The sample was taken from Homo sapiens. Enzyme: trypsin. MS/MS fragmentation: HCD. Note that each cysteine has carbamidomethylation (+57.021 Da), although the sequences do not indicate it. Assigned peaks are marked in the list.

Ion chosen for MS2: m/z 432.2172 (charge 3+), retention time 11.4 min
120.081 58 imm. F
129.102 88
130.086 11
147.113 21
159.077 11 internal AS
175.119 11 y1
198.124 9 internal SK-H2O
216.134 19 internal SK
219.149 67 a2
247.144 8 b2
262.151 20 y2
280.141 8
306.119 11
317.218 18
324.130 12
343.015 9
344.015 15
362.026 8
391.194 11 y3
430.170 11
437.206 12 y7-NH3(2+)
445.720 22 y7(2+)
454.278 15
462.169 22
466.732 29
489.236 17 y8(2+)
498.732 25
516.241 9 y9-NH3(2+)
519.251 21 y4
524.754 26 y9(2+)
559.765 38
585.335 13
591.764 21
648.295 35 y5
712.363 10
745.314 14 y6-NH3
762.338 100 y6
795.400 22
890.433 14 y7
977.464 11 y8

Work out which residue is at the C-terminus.
Arginine, written R.

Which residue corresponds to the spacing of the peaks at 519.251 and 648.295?
Difference 129.044, in line with glutamate (E) (residue mass 129.043).

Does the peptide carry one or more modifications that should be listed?
No, nothing to report.

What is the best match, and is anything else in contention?
FVASKNEQESR (confidence 99%)